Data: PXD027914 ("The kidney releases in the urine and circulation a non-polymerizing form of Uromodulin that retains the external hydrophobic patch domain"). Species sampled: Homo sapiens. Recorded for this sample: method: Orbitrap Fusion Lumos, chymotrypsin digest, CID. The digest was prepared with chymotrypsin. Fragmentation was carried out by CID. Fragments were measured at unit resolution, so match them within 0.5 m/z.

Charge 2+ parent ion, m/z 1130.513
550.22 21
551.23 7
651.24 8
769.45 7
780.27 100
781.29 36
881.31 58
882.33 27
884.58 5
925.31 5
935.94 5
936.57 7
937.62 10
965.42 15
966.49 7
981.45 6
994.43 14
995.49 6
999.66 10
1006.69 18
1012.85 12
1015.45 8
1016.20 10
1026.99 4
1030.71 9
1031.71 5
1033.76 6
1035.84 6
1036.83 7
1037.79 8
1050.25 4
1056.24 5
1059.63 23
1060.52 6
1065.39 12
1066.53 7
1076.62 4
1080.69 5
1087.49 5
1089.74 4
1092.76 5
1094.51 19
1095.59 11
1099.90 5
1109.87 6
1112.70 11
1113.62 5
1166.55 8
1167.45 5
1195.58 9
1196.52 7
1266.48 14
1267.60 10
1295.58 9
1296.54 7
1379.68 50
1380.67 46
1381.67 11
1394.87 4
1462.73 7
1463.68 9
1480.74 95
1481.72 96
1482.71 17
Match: VYGGETKMVETALTPDACYPD
Confidence: 99%
Modifications: none
Explained intensity: 73%
Bond coverage: 7 of 20
Taxon: Homo sapiens
Residues whose order the peaks leave open: V1-Y2, G3-V9, P15-D21
Marked peaks:
ion	m/z
y7	780.27
y8	881.31
y9	994.43
y10	1065.39
y11	1166.55
y12	1295.58
y19^2	999.66
b9	965.42
b10	1094.51
b11	1195.58
b12	1266.48
b13	1379.68
b14	1480.74
y5-H2O	550.22
b10-H2O	1076.62
b14-H2O	1462.73
b14-NH3	1463.68
y5-H2O M+1	551.23
y7 M+1	781.29
y8 M+1	882.33
b9 M+1	966.49
y9 M+1	995.49
b10 M+1	1095.59
y11 M+1	1167.45
b11 M+1	1196.52
b12 M+1	1267.60
y12 M+1	1296.54
b13 M+1	1380.67
b14 M+1	1481.72